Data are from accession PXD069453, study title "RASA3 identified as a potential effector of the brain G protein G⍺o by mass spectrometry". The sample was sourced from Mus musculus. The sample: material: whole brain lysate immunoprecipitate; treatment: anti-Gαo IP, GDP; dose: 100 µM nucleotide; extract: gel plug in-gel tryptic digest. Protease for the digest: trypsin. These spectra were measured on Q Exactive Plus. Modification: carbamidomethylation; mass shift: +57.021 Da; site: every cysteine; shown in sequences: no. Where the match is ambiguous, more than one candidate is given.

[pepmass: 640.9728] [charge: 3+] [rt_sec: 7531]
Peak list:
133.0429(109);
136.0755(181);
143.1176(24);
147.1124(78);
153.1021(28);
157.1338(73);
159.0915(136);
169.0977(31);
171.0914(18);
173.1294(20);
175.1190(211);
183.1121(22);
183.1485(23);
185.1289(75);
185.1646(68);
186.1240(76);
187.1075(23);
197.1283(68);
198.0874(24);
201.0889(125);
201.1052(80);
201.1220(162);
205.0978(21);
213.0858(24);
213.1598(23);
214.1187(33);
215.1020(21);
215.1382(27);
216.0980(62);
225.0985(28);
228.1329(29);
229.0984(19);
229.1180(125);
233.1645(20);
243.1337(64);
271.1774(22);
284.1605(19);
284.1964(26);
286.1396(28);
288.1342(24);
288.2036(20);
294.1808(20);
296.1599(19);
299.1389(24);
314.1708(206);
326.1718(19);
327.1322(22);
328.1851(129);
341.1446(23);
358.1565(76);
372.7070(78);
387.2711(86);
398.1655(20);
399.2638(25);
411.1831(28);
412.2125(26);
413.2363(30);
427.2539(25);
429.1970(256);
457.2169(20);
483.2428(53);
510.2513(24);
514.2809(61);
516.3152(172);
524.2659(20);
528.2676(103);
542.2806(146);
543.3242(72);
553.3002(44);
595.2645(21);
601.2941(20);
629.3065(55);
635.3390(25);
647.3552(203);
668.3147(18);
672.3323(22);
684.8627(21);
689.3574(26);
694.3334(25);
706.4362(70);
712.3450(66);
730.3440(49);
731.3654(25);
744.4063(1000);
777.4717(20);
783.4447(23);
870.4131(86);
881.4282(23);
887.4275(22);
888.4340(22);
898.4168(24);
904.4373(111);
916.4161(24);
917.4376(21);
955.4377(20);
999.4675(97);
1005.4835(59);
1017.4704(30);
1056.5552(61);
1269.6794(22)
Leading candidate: GTFVHSTWTCPMEVLR (firm, 99%)
PTMs: only the fixed ones
Molecular formula: C85H129N23O24S2
Monoisotopic mass: 1919.9022 Da
Backbone bonds with an ion: 11 of 15
Assigned peaks: immonium C(cam) at 133.0429 | immonium W at 159.0915 | y(1) at 175.1190 | int. VL-CO at 185.1646 | int. PM-CO at 201.1052 | int. EV-CO at 201.1220 | int. VL at 213.1598 | int. HS at 225.0985 | int. PM at 229.0984 | int. EV at 229.1180 | y(2)-NH3 at 271.1774 | b(3)-H2O at 288.1342 | y(2) at 288.2036 | y(6)++ at 372.7070 | y(3) at 387.2711 | a(5) at 514.2809 | y(4) at 516.3152 | b(5)-H2O at 524.2659 | b(5) at 542.2806 | b(6) at 629.3065 | y(5) at 647.3552 | b(7)-H2O at 712.3450 | b(7) at 730.3440 | y(6) at 744.4063 | b(8)-H2O at 898.4168 | y(7) at 904.4373 | b(9)-H2O at 999.4675 | y(8) at 1005.4835 | b(9) at 1017.4704